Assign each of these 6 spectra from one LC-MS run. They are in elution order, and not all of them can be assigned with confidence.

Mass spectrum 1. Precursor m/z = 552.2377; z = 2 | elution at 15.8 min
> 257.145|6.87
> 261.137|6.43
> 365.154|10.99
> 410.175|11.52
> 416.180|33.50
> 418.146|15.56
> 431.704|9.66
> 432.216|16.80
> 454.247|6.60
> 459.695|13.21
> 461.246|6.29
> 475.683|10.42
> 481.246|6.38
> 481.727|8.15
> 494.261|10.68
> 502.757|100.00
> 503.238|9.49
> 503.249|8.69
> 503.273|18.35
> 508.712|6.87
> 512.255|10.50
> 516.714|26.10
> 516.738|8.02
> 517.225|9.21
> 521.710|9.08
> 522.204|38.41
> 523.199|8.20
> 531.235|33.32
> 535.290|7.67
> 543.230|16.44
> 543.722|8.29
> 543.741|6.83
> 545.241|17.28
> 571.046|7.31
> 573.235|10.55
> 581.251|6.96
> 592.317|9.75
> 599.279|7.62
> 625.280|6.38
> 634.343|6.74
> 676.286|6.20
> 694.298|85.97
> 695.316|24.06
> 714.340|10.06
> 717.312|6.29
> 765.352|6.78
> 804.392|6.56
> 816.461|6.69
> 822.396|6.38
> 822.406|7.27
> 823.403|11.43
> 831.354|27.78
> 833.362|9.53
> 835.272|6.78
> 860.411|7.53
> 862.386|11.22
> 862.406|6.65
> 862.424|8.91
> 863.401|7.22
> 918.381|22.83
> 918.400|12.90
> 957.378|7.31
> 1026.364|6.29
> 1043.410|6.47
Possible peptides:
* ANSHYLY(ph)R [confident]
Mods: phosphorylation on Y7 | Theoretical neutral mass: 1102.4597 Da | From protein: Zinc finger protein 644 (ZNF644, Q9H582) | Residues: 734-741 | Order not shown by the fragments: Y7-R8
Interpreted peaks:
> 257.145|6.87 <?>
> 261.137|6.43 <?>
> 365.154|10.99 <?>
> 410.175|11.52 <b4>
> 416.180|33.50 <y5^2>
> 418.146|15.56 <y2>
> 431.704|9.66 <?>
> 432.216|16.80 <?>
> 454.247|6.60 <?>
> 459.695|13.21 <y6^2>
> 461.246|6.29 <?>
> 475.683|10.42 <?>
> 481.246|6.38 <?>
> 481.727|8.15 <?>
> 494.261|10.68 <?>
> 502.757|100.00 <?>
> 503.238|9.49 <?>
> 503.249|8.69 <p-98^2>
> 503.273|18.35 <?>
> 508.712|6.87 <?>
> 512.255|10.50 <?>
> 516.714|26.10 <y7^2>
> 516.738|8.02 <?>
> 517.225|9.21 <?>
> 521.710|9.08 <?>
> 522.204|38.41 <?>
> 523.199|8.20 <?>
> 531.235|33.32 <y3>
> 535.290|7.67 <?>
> 543.230|16.44 <p-18^2>
> 543.722|8.29 <p-17^2>
> 543.741|6.83 <?>
> 545.241|17.28 <a5>
> 571.046|7.31 <?>
> 573.235|10.55 <b5>
> 581.251|6.96 <?>
> 592.317|9.75 <?>
> 599.279|7.62 <?>
> 625.280|6.38 <?>
> 634.343|6.74 <?>
> 676.286|6.20 <y4-18>
> 694.298|85.97 <y4>
> 695.316|24.06 <?>
> 714.340|10.06 <?>
> 717.312|6.29 <?>
> 765.352|6.78 <?>
> 804.392|6.56 <?>
> 816.461|6.69 <?>
> 822.396|6.38 <?>
> 822.406|7.27 <?>
> 823.403|11.43 <?>
> 831.354|27.78 <y5>
> 833.362|9.53 <?>
> 835.272|6.78 <?>
> 860.411|7.53 <?>
> 862.386|11.22 <?>
> 862.406|6.65 <?>
> 862.424|8.91 <?>
> 863.401|7.22 <?>
> 918.381|22.83 <y6>
> 918.400|12.90 <?>
> 957.378|7.31 <?>
> 1026.364|6.29 <?>
> 1043.410|6.47 <?>

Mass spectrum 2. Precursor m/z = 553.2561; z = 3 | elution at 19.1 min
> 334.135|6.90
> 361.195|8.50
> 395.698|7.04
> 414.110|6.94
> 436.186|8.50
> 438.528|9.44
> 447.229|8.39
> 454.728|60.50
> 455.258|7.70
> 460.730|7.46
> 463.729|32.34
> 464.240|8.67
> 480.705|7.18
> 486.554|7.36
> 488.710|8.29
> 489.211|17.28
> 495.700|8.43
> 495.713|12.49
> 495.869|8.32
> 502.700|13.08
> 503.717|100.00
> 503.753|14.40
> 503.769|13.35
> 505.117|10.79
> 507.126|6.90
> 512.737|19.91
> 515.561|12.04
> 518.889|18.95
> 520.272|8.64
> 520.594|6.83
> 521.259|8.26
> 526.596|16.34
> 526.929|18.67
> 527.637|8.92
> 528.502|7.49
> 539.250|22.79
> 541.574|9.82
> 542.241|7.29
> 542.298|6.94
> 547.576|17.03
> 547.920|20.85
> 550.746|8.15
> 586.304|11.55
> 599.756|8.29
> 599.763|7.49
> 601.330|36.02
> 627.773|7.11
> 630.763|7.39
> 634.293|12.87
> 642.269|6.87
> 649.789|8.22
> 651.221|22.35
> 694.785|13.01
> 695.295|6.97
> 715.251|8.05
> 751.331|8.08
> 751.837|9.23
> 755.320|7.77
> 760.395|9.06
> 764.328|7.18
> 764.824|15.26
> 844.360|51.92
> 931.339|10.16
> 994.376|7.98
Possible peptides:
* IREY(ph)PERGDTWR [fairly confident]
Mods: phosphorylation on Y4 | Theoretical neutral mass: 1656.7410 Da | From protein: YLP motif-containing protein 1 (YLPM1, P49750) | Residues: 1373-1384 | Order not shown by the fragments: E3-Y4, P5-E6, G8-T10, W11-R12
Interpreted peaks:
> 334.135|6.90 <?>
> 361.195|8.50 <y2>
> 395.698|7.04 <y6^2>
> 414.110|6.94 <?>
> 436.186|8.50 <?>
> 438.528|9.44 <?>
> 447.229|8.39 <?>
> 454.728|60.50 <?>
> 455.258|7.70 <?>
> 460.730|7.46 <?>
> 463.729|32.34 <?>
> 464.240|8.67 <?>
> 480.705|7.18 <?>
> 486.554|7.36 <?>
> 488.710|8.29 <?>
> 489.211|17.28 <?>
> 495.700|8.43 <?>
> 495.713|12.49 <?>
> 495.869|8.32 <?>
> 502.700|13.08 <?>
> 503.717|100.00 <?>
> 503.753|14.40 <?>
> 503.769|13.35 <?>
> 505.117|10.79 <?>
> 507.126|6.90 <?>
> 512.737|19.91 <b7^2>
> 515.561|12.04 <y11^3>
> 518.889|18.95 <?>
> 520.272|8.64 <?>
> 520.594|6.83 <p-98^3>
> 521.259|8.26 <?>
> 526.596|16.34 <?>
> 526.929|18.67 <?>
> 527.637|8.92 <?>
> 528.502|7.49 <?>
> 539.250|22.79 <?>
> 541.574|9.82 <?>
> 542.241|7.29 <?>
> 542.298|6.94 <?>
> 547.576|17.03 <p-17^3>
> 547.920|20.85 <?>
> 550.746|8.15 <?>
> 586.304|11.55 <?>
> 599.756|8.29 <?>
> 599.763|7.49 <?>
> 601.330|36.02 <?>
> 627.773|7.11 <?>
> 630.763|7.39 <?>
> 634.293|12.87 <y5>
> 642.269|6.87 <b4>
> 649.789|8.22 <?>
> 651.221|22.35 <?>
> 694.785|13.01 <y10^2>
> 695.295|6.97 <?>
> 715.251|8.05 <?>
> 751.331|8.08 <?>
> 751.837|9.23 <?>
> 755.320|7.77 <?>
> 760.395|9.06 <?>
> 764.328|7.18 <y11-17^2>
> 764.824|15.26 <?>
> 844.360|51.92 <?>
> 931.339|10.16 <?>
> 994.376|7.98 <?>

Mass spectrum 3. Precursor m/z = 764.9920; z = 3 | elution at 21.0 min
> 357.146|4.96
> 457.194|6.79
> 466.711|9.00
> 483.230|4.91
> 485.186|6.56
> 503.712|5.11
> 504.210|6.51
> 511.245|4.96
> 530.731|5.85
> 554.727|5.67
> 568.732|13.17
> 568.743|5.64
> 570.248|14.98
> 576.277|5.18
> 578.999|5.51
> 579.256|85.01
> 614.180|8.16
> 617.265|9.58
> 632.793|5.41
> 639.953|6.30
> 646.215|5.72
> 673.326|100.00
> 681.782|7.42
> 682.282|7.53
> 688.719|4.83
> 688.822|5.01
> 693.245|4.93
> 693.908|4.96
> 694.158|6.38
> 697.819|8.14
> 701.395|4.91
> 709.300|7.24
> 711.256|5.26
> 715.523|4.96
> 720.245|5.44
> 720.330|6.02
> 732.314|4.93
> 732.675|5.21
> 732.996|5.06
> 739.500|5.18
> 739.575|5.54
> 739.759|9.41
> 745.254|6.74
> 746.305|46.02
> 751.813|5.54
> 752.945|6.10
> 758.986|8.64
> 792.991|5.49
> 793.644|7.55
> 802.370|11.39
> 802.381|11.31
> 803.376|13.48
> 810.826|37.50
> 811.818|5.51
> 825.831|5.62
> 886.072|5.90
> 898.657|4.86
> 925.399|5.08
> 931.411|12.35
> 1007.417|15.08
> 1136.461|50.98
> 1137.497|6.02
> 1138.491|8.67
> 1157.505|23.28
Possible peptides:
* S(ph)QRPSLEEEPEEEPGEGGTR [tentative]
* SQRPS(ph)LEEEPEEEPGEGGTR [doubtful]
Positional isomers that this scan does not fully resolve.
From protein: Protein phosphatase 1 regulatory subunit 3E (PPP1R3E, Q9H7J1) | Residues: 29-48
Interpreted peaks (best match):
> 357.146|4.96 <?>
> 457.194|6.79 <?>
> 466.711|9.00 <?>
> 483.230|4.91 <?>
> 485.186|6.56 <int(EEEP)>
> 503.712|5.11 <?>
> 504.210|6.51 <b8^2>
> 511.245|4.96 <?>
> 530.731|5.85 <y10^2>
> 554.727|5.67 <?>
> 568.732|13.17 <b9^2>
> 568.743|5.64 <?>
> 570.248|14.98 <y11-18^2>
> 576.277|5.18 <y6>
> 578.999|5.51 <?>
> 579.256|85.01 <y11^2>
> 614.180|8.16 <?>
> 617.265|9.58 <b10^2>
> 632.793|5.41 <b11-98^2>
> 639.953|6.30 <?>
> 646.215|5.72 <?>
> 673.326|100.00 <y7>
> 681.782|7.42 <b11^2>
> 682.282|7.53 <b11^2+i>
> 688.719|4.83 <?>
> 688.822|5.01 <?>
> 693.245|4.93 <?>
> 693.908|4.96 <?>
> 694.158|6.38 <?>
> 697.819|8.14 <?>
> 701.395|4.91 <?>
> 709.300|7.24 <?>
> 711.256|5.26 <?>
> 715.523|4.96 <?>
> 720.245|5.44 <?>
> 720.330|6.02 <?>
> 732.314|4.93 <b6-17>
> 732.675|5.21 <?>
> 732.996|5.06 <?>
> 739.500|5.18 <?>
> 739.575|5.54 <?>
> 739.759|9.41 <?>
> 745.254|6.74 <?>
> 746.305|46.02 <b12^2>
> 751.813|5.54 <?>
> 752.945|6.10 <?>
> 758.986|8.64 <p-18^3>
> 792.991|5.49 <?>
> 793.644|7.55 <?>
> 802.370|11.39 <y8>
> 802.381|11.31 <?>
> 803.376|13.48 <?>
> 810.826|37.50 <b13^2>
> 811.818|5.51 <?>
> 825.831|5.62 <?>
> 886.072|5.90 <?>
> 898.657|4.86 <?>
> 925.399|5.08 <?>
> 931.411|12.35 <y9>
> 1007.417|15.08 <b8>
> 1136.461|50.98 <b9>
> 1137.497|6.02 <?>
> 1138.491|8.67 <?>
> 1157.505|23.28 <y11>

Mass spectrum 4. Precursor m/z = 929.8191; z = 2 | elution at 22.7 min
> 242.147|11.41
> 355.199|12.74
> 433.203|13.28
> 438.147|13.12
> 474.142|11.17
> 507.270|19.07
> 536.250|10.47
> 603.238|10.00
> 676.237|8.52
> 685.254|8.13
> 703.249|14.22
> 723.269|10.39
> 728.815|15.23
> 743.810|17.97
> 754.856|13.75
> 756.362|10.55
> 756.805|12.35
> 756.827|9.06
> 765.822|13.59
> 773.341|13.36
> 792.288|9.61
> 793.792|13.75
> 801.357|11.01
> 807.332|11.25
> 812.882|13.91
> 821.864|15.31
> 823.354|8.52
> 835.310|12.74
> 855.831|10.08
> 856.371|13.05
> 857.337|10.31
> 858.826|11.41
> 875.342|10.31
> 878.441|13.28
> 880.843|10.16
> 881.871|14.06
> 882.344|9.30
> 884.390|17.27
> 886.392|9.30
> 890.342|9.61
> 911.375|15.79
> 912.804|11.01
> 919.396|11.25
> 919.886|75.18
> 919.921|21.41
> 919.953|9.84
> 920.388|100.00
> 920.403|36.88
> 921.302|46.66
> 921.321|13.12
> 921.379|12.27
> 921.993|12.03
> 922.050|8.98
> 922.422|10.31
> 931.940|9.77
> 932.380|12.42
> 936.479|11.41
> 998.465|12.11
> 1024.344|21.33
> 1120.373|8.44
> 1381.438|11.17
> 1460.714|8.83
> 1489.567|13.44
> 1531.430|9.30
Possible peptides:
* C(cam)DSVC(cam)VNPY(ph)HY(ph)ER [tentative]
Interpreted peaks:
> 242.147|11.41 <?>
> 355.199|12.74 <?>
> 433.203|13.28 <?>
> 438.147|13.12 <?>
> 474.142|11.17 <?>
> 507.270|19.07 <?>
> 536.250|10.47 <?>
> 603.238|10.00 <?>
> 676.237|8.52 <?>
> 685.254|8.13 <?>
> 703.249|14.22 <b6-18>
> 723.269|10.39 <?>
> 728.815|15.23 <?>
> 743.810|17.97 <?>
> 754.856|13.75 <?>
> 756.362|10.55 <?>
> 756.805|12.35 <?>
> 756.827|9.06 <?>
> 765.822|13.59 <?>
> 773.341|13.36 <?>
> 792.288|9.61 <y11^2>
> 793.792|13.75 <?>
> 801.357|11.01 <?>
> 807.332|11.25 <?>
> 812.882|13.91 <?>
> 821.864|15.31 <?>
> 823.354|8.52 <?>
> 835.310|12.74 <b7>
> 855.831|10.08 <?>
> 856.371|13.05 <?>
> 857.337|10.31 <?>
> 858.826|11.41 <?>
> 875.342|10.31 <?>
> 878.441|13.28 <?>
> 880.843|10.16 <p-98^2>
> 881.871|14.06 <?>
> 882.344|9.30 <?>
> 884.390|17.27 <?>
> 886.392|9.30 <?>
> 890.342|9.61 <?>
> 911.375|15.79 <?>
> 912.804|11.01 <?>
> 919.396|11.25 <?>
> 919.886|75.18 <?>
> 919.921|21.41 <?>
> 919.953|9.84 <?>
> 920.388|100.00 <?>
> 920.403|36.88 <?>
> 921.302|46.66 <p-17^2>
> 921.321|13.12 <?>
> 921.379|12.27 <?>
> 921.993|12.03 <?>
> 922.050|8.98 <?>
> 922.422|10.31 <?>
> 931.940|9.77 <?>
> 932.380|12.42 <?>
> 936.479|11.41 <?>
> 998.465|12.11 <?>
> 1024.344|21.33 <y6>
> 1120.373|8.44 <y7-18>
> 1381.438|11.17 <?>
> 1460.714|8.83 <?>
> 1489.567|13.44 <?>
> 1531.430|9.30 <?>

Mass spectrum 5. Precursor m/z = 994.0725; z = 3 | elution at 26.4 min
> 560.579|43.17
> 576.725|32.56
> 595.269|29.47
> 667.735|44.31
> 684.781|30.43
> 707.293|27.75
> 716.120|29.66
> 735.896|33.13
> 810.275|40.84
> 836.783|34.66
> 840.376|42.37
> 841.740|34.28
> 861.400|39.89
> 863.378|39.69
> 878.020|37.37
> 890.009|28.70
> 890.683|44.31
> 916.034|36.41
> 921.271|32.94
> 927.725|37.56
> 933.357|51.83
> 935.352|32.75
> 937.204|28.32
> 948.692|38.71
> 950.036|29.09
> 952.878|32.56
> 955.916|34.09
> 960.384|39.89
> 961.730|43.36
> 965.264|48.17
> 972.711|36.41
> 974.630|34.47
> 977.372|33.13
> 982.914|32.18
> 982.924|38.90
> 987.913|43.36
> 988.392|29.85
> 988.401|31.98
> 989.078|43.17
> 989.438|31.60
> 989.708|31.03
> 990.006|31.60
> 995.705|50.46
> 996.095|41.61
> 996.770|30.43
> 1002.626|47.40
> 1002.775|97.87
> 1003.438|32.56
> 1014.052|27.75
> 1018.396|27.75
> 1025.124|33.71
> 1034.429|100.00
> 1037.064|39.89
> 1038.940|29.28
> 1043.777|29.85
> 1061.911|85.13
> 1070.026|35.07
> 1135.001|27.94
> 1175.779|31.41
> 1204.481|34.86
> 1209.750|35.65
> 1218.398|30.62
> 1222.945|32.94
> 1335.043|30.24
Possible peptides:
* ALEEGDGSVSGSSPRS(ph)DIS(ph)QPASQDGMR [doubtful]
* ALEEGDGSVSGSS(ph)PRSDIS(ph)QPASQDGMR [doubtful]
* ALEEGDGSVSGSSPRSDIS(ph)QPAS(ph)QDGMR [doubtful]
* ALEEGDGSVSGS(ph)SPRSDIS(ph)QPASQDGMR [doubtful]
Positional isomers that this scan does not fully resolve.
Interpreted peaks (best match):
> 560.579|43.17 <?>
> 576.725|32.56 <?>
> 595.269|29.47 <?>
> 667.735|44.31 <?>
> 684.781|30.43 <?>
> 707.293|27.75 <?>
> 716.120|29.66 <?>
> 735.896|33.13 <?>
> 810.275|40.84 <?>
> 836.783|34.66 <?>
> 840.376|42.37 <b9-18>
> 841.740|34.28 <?>
> 861.400|39.89 <y8>
> 863.378|39.69 <?>
> 878.020|37.37 <?>
> 890.009|28.70 <?>
> 890.683|44.31 <?>
> 916.034|36.41 <?>
> 921.271|32.94 <?>
> 927.725|37.56 <?>
> 933.357|51.83 <?>
> 935.352|32.75 <?>
> 937.204|28.32 <?>
> 948.692|38.71 <?>
> 950.036|29.09 <?>
> 952.878|32.56 <?>
> 955.916|34.09 <?>
> 960.384|39.89 <?>
> 961.730|43.36 <?>
> 965.264|48.17 <?>
> 972.711|36.41 <?>
> 974.630|34.47 <?>
> 977.372|33.13 <?>
> 982.914|32.18 <?>
> 982.924|38.90 <?>
> 987.913|43.36 <?>
> 988.392|29.85 <?>
> 988.401|31.98 <p-17^3>
> 989.078|43.17 <?>
> 989.438|31.60 <y9>
> 989.708|31.03 <?>
> 990.006|31.60 <?>
> 995.705|50.46 <?>
> 996.095|41.61 <?>
> 996.770|30.43 <?>
> 1002.626|47.40 <?>
> 1002.775|97.87 <?>
> 1003.438|32.56 <?>
> 1014.052|27.75 <?>
> 1018.396|27.75 <y18^2>
> 1025.124|33.71 <?>
> 1034.429|100.00 <?>
> 1037.064|39.89 <?>
> 1038.940|29.28 <?>
> 1043.777|29.85 <?>
> 1061.911|85.13 <y19^2>
> 1070.026|35.07 <?>
> 1135.001|27.94 <?>
> 1175.779|31.41 <?>
> 1204.481|34.86 <?>
> 1209.750|35.65 <?>
> 1218.398|30.62 <?>
> 1222.945|32.94 <?>
> 1335.043|30.24 <?>

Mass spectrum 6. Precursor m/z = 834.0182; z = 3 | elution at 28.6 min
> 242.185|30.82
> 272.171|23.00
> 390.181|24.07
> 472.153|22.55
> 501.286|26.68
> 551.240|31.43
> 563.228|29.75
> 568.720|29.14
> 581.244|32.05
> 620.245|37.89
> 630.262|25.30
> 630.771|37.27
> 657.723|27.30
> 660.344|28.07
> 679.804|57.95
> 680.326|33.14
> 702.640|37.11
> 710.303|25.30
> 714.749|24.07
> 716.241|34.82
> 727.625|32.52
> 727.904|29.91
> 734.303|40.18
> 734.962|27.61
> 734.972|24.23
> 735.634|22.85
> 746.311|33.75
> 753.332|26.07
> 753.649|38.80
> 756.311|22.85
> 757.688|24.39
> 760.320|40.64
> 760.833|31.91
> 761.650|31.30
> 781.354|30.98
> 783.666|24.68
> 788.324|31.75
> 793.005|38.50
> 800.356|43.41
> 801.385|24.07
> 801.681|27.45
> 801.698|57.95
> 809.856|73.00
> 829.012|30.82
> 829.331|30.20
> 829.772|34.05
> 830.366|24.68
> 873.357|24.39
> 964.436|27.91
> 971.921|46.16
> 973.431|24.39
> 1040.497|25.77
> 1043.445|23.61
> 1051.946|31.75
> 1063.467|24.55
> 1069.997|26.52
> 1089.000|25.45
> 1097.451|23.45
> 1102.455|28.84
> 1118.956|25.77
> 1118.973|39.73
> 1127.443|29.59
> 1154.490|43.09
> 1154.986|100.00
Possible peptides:
* QGADREESPMTGVC(cam)VQQS(ph)PVASS [fairly confident]
Mods: carbamidomethylation on C14 and phosphorylation on S18 | Theoretical neutral mass: 2499.0407 Da | From protein: Dual specificity tyrosine-phosphorylation-regulated kinase 1A (DYRK1A, Q13627) | Residues: 741-763 | Order not shown by the fragments: Q1-S8, P9-M10, T11-G12, C14-V20
Interpreted peaks:
> 242.185|30.82 <?>
> 272.171|23.00 <?>
> 390.181|24.07 <?>
> 472.153|22.55 <?>
> 501.286|26.68 <?>
> 551.240|31.43 <b10^2>
> 563.228|29.75 <?>
> 568.720|29.14 <?>
> 581.244|32.05 <?>
> 620.245|37.89 <?>
> 630.262|25.30 <b12^2>
> 630.771|37.27 <?>
> 657.723|27.30 <?>
> 660.344|28.07 <?>
> 679.804|57.95 <b13^2>
> 680.326|33.14 <?>
> 702.640|37.11 <?>
> 710.303|25.30 <?>
> 714.749|24.07 <?>
> 716.241|34.82 <?>
> 727.625|32.52 <?>
> 727.904|29.91 <?>
> 734.303|40.18 <?>
> 734.962|27.61 <?>
> 734.972|24.23 <?>
> 735.634|22.85 <?>
> 746.311|33.75 <?>
> 753.332|26.07 <?>
> 753.649|38.80 <?>
> 756.311|22.85 <?>
> 757.688|24.39 <?>
> 760.320|40.64 <?>
> 760.833|31.91 <?>
> 761.650|31.30 <?>
> 781.354|30.98 <?>
> 783.666|24.68 <?>
> 788.324|31.75 <?>
> 793.005|38.50 <?>
> 800.356|43.41 <b15-18^2>
> 801.385|24.07 <?>
> 801.681|27.45 <?>
> 801.698|57.95 <?>
> 809.856|73.00 <?>
> 829.012|30.82 <?>
> 829.331|30.20 <?>
> 829.772|34.05 <?>
> 830.366|24.68 <?>
> 873.357|24.39 <b8>
> 964.436|27.91 <?>
> 971.921|46.16 <b18-98^2>
> 973.431|24.39 <?>
> 1040.497|25.77 <?>
> 1043.445|23.61 <?>
> 1051.946|31.75 <?>
> 1063.467|24.55 <?>
> 1069.997|26.52 <b20-98^2>
> 1089.000|25.45 <?>
> 1097.451|23.45 <?>
> 1102.455|28.84 <?>
> 1118.956|25.77 <?>
> 1118.973|39.73 <b20^2>
> 1127.443|29.59 <?>
> 1154.490|43.09 <b21^2>
> 1154.986|100.00 <b21^2+i>

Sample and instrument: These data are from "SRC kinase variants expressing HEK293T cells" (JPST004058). Species of origin: Homo sapiens. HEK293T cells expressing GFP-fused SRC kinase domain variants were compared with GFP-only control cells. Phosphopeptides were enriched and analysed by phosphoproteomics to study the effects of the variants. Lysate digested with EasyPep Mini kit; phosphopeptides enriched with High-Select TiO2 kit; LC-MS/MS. Proteolysis: trypsin.